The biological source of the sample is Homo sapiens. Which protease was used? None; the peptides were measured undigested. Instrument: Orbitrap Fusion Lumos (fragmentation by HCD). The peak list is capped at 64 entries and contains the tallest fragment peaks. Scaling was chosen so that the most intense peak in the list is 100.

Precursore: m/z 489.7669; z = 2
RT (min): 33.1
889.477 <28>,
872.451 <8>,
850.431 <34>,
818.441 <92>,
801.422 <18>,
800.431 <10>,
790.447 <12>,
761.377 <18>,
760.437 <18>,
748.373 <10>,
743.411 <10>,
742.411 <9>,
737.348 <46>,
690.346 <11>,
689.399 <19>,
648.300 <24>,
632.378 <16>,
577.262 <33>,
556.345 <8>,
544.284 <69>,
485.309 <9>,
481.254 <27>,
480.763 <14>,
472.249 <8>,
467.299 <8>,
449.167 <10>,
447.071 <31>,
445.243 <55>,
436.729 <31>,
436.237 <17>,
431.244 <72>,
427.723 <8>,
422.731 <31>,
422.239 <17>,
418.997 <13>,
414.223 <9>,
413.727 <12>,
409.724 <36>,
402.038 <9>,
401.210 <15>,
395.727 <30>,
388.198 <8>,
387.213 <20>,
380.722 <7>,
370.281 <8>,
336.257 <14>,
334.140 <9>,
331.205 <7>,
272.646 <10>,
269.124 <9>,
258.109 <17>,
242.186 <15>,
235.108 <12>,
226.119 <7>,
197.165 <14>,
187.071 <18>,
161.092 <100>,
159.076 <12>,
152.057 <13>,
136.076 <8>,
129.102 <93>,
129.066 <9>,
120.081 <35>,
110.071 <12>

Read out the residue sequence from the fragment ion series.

The neutral mass is 977.519 Da for the 2+ precursor at m/z 489.7669.

y ladder as read from the C-terminus, with water plus a proton (19.018) as the base:
y2 161.092: +142.074 = a mass that would fit A + A
y? 737.348: +576.256 = an open gap
y? 850.431: +113.083 = L/I
Between the last y ion and the whole peptide (MH+): 128.10 = K

b ladder, read from the N-terminal end, beginning with a proton (1.007):
b2 242.186: +241.179 = possibly K + L/I (order not shown)
b3 370.281: +128.095 = K
b4 485.309: +115.028 = D
b5 632.378: +147.069 = F
b6 689.399: +57.021 = G
b7 818.441: +129.042 = E
b8 889.477: +71.036 = A
Last b ion to whole peptide (MH+, less water): 71.04 = A

Matched peptide: KIKDFGEAA. Calculated mass: 977.518 Da. Note that the steps do not separate L from I.

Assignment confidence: very strong, 99%
Ions assigned: 161.092 y2 | 818.441 b7 | 445.243 b8²⁺ | 737.348 y7 | 409.724 b7²⁺ | 120.081 imm. F | 850.431 y8 | 436.729 b8-NH3²⁺ | 889.477 b8 | 481.254 prec-NH3²⁺ | 689.399 b6 | 801.422 b7-NH3 | 187.071 int(GE) | 258.109 int(GEA) | 436.237 b8-H2O²⁺ | 632.378 b5 | 242.186 b2 | 401.210 b7-NH3²⁺ | 480.763 prec-H2O²⁺ | 790.447 a7 | 159.076 int(GE-CO) | 449.167 int(DFGE) | 800.431 b7-H2O | 334.140 int(FGE) | 485.309 b4 | 467.299 b4-H2O | 370.281 b3 | 872.451 b8-NH3